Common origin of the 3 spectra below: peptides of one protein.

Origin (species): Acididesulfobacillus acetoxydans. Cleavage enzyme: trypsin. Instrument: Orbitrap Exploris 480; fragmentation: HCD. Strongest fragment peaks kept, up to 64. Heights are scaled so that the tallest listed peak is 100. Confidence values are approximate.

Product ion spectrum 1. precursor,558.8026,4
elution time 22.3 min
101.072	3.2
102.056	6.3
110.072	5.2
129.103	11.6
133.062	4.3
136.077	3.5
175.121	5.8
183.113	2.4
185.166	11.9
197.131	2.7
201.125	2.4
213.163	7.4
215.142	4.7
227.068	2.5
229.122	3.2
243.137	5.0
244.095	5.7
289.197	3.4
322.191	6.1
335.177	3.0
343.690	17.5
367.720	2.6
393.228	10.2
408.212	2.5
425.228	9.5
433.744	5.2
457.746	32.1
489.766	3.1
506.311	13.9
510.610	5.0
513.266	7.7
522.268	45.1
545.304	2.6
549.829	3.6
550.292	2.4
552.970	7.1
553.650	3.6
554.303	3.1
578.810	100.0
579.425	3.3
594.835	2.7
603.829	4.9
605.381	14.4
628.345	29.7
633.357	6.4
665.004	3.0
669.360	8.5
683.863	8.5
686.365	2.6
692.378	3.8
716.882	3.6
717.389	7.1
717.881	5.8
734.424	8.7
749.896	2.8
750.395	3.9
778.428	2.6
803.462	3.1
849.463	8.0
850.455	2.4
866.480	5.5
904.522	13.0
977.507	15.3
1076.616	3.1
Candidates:
1. AIHALVEDQVLEVEPGRNSR - 99%
Identified fragments: 101.072 [imm. Q]; 102.056 [imm. E]; 110.072 [imm. H]; 175.121 [y1]; 185.166 [internal LV-CO]; 201.125 [internal VE-CO]; 213.163 [internal LV]; 215.142 [internal LE-CO]; 229.122 [internal VE]; 243.137 [internal LE]; 244.095 [internal DQ]; 322.191 [b3]; 335.177 [y6-NH3(2+)]; 343.690 [y6(2+)]; 367.720 [b7(2+)]; 393.228 [b4]; 408.212 [y7(2+)]; 425.228 [b8(2+)]; 457.746 [y8(2+)]; 506.311 [b5]; 513.266 [y9-H2O(2+)]; 522.268 [y9(2+)]; 554.303 [parent-H2O(4+)]; 578.810 [y10(2+)]; 605.381 [b6]; 628.345 [y11(2+)]; 683.863 [y12-NH3(2+)]; 686.365 [y6]; 692.378 [y12(2+)]; 734.424 [b7]; 749.896 [y13(2+)]; 750.395 [y13(2+)+i]; 849.463 [b8]; 977.507 [b9]

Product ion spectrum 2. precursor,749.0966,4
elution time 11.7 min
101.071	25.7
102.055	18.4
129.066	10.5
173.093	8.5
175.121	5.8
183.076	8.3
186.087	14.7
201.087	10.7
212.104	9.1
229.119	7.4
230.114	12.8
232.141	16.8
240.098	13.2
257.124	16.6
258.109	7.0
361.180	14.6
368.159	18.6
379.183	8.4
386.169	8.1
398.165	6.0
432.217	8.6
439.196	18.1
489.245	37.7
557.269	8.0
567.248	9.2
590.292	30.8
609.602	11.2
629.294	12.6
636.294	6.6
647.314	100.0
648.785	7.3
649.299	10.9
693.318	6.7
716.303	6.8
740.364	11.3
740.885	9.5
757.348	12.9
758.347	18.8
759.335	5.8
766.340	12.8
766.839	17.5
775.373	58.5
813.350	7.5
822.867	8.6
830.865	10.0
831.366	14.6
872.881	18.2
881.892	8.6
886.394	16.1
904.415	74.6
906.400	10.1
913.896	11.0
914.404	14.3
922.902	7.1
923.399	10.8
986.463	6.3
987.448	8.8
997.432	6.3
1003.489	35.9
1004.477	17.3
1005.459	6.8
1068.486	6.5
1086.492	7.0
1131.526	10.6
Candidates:
1. EAGQAQMNKGAGTSAEETTQVEQGTGAEGR - 99%
Identified fragments: 101.071 [imm. Q]; 102.055 [a1]; 129.066 [internal AG]; 173.093 [a2]; 175.121 [y1]; 183.076 [b2-H2O]; 186.087 [internal GQ]; 201.087 [b2]; 229.119 [internal VE]; 230.114 [a3]; 232.141 [y2]; 240.098 [b3-H2O]; 257.124 [internal AGQ]; 258.109 [b3]; 361.180 [y3]; 368.159 [b4-H2O]; 379.183 [y8-H2O(2+)]; 386.169 [b4]; 432.217 [y4]; 439.196 [b5-H2O]; 489.245 [y5]; 557.269 [y11-H2O(2+)]; 567.248 [b6-H2O]; 590.292 [y6]; 629.294 [y7-H2O]; 647.314 [y7]; 693.318 [b15-NH3(2+)]; 716.303 [b7]; 757.348 [y8-H2O]; 758.347 [y8-NH3]; 766.340 [b16(2+)]; 766.839 [b16(2+)+i]; 775.373 [y8]; 822.867 [y16-H2O(2+)]; 830.865 [b17(2+)]; 831.366 [b17(2+)+i]; 872.881 [b18-NH3(2+)]; 886.394 [y9-H2O]; 904.415 [y9]; 922.902 [b19-H2O(2+)]; 923.399 [b19-NH3(2+)]; 986.463 [y10-NH3]; 987.448 [b20-NH3(2+)]; 1003.489 [y10]; 1068.486 [b11-H2O]; 1086.492 [b11]; 1131.526 [y11]

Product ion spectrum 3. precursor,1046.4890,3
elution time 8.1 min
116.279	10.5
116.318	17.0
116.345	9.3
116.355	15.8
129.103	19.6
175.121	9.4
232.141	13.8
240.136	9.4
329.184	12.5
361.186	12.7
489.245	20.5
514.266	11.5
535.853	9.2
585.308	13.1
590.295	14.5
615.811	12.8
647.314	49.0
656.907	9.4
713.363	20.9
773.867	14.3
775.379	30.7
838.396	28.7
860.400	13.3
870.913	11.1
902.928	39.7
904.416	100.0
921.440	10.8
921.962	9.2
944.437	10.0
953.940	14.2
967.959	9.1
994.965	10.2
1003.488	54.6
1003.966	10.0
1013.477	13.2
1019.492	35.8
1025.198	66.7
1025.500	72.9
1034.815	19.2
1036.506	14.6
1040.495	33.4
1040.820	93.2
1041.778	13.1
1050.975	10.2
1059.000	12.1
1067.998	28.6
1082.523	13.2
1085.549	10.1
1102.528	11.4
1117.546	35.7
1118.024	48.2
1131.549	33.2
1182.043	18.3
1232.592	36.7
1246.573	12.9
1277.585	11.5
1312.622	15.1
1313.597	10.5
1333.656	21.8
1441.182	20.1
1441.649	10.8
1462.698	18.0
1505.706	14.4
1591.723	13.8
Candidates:
1. KEAGQAQM[Oxidation]NKGAGTSAEETTQVEQGTGAEGR - 99%
Identified fragments: 175.121 [y1]; 232.141 [y2]; 240.136 [b2-H2O]; 329.184 [b3]; 361.186 [y3]; 489.245 [y5]; 514.266 [b5]; 585.308 [b6]; 590.295 [y6]; 615.811 [b12(2+)]; 647.314 [y7]; 713.363 [b7]; 773.867 [b16(2+)]; 775.379 [y8]; 838.396 [b17(2+)]; 860.400 [b8]; 902.928 [b18(2+)]; 904.416 [y9]; 944.437 [b19-H2O(2+)]; 994.965 [b20-H2O(2+)]; 1003.488 [y10]; 1003.966 [b20(2+)]; 1040.495 [parent-H2O(3+)]; 1040.820 [parent-NH3(3+)]; 1059.000 [b21-H2O(2+)]; 1067.998 [b21(2+)]; 1082.523 [y22(2+)]; 1102.528 [b10]; 1117.546 [b22(2+)]; 1131.549 [y11]; 1182.043 [b23(2+)]; 1232.592 [y12]; 1312.622 [y26(2+)]; 1333.656 [y13]; 1462.698 [y14]; 1591.723 [y15]

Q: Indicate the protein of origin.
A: Uncharacterized protein (DEACI_1926, A0A8S0WFQ9).

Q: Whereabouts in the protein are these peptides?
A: AIHALVEDQVLEVEPGRNSR (48-67), KEAGQAQMNKGAGTSAEETTQVEQGTGAEGR (126-156), EAGQAQMNKGAGTSAEETTQVEQGTGAEGR (127-156).

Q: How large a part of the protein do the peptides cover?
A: The coverage comes to 51 of 223 residues, or 23%.